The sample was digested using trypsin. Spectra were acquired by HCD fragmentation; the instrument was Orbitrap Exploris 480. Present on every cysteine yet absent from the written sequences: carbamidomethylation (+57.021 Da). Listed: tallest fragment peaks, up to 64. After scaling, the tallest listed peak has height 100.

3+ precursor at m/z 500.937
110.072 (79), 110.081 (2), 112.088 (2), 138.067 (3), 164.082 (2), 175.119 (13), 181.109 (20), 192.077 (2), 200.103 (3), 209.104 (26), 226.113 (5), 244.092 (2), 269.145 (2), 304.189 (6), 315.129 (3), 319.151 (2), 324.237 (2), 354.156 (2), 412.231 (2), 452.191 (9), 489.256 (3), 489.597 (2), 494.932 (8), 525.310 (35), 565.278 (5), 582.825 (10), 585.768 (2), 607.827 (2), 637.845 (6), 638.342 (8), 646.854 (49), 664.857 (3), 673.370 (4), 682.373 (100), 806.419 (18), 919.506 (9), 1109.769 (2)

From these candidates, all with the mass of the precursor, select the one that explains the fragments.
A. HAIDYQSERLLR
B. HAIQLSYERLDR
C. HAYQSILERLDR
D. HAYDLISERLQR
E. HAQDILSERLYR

Answer: E

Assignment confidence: 99%
Identified fragments: 682.37 is y11^2+, 110.07 is H immonium, 646.85 is y10^2+, 525.31 is y8^2+, 209.10 is b2, 181.11 is a2, 806.42 is y6-NH3, 175.12 is y1, 582.83 is y9^2+, 919.51 is y7-NH3, 452.19 is b4, 494.93 is precursor-H2O^3+, 638.34 is y10-NH3^2+, 304.19 is y4^2+, 637.85 is y10-H2O^2+, 565.28 is b5, 673.37 is y11-H2O^2+, 200.10 is AQ internal, 315.13 is AQD internal, 244.09 is QD internal, 112.09 is R-NH3 immonium, 319.15 is b3-H2O, 412.23 is y6^2+